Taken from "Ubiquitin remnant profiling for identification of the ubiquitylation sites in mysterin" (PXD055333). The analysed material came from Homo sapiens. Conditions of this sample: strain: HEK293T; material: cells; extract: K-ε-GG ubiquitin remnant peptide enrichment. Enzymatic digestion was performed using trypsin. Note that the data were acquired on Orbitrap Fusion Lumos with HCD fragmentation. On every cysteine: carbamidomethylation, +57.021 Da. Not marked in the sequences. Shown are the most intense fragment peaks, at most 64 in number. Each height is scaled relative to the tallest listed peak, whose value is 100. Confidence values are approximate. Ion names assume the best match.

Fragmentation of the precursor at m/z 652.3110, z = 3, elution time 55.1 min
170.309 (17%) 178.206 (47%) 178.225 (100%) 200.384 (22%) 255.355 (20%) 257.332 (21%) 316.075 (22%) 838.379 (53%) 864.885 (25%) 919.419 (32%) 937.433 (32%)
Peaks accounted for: 838.379 y7+, 937.433 y8+, 919.419 b7+
Suggested sequence: IEK[GG]MSSEVVDSNPYSR [60%] or other [40%]
Observed mass: 1953.911 Da